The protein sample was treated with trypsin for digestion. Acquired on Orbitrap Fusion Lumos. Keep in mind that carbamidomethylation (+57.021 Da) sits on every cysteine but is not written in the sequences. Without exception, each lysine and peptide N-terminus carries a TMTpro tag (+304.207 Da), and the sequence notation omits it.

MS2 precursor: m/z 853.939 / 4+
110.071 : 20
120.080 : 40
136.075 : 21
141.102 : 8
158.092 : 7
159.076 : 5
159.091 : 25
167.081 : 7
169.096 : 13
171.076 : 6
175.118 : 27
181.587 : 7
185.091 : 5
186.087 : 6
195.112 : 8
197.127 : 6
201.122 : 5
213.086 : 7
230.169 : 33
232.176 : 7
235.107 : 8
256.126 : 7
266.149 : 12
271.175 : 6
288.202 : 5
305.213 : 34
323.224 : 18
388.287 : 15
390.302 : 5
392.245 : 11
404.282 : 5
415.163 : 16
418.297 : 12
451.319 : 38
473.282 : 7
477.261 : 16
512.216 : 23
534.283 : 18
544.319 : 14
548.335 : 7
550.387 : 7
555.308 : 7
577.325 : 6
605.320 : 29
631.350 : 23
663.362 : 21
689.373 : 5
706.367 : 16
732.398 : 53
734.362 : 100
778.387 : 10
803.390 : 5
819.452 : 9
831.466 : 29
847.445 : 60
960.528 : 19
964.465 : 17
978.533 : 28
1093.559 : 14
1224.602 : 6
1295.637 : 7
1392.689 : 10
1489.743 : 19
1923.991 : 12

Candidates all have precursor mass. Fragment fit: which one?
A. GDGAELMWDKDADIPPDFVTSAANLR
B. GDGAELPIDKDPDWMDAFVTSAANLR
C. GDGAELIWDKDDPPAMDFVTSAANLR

C, sequence GDGAELIWDKDDPPAMDFVTSAANLR.

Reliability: secure, 99%
Assignments:
- 120.080: imm(F)
- 141.102: int. PA-CO
- 158.092: y1-NH3
- 159.076: int. SA
- 159.091: imm(W)
- 169.096: int. PA
- 175.118: y1
- 185.091: int. DP-CO
- 186.087: int. AN
- 195.112: int. PP
- 201.122: int. VT
- 213.086: int. DP
- 266.149: int. PPA
- 271.175: y2-NH3
- 288.202: y2
- 305.213: intact tag
- 415.163: int. PAMD
- 473.282: y4
- 477.261: b2
- 512.216: int. PPAMD
- 534.283: b3
- 544.319: y5
- 548.335: int. DK
- 577.325: a4
- 605.320: b4
- 631.350: y6
- 663.362: int. DKD
- 706.367: a5
- 732.398: y7
- 734.362: b5
- 778.387: int. DKDD
- 819.452: a6
- 831.466: y8
- 847.445: b6
- 960.528: b7
- 978.533: y9
- 1093.559: y10
- 1224.602: y11
- 1295.637: y12
- 1392.689: y13
- 1489.743: y14
- 1923.991: b12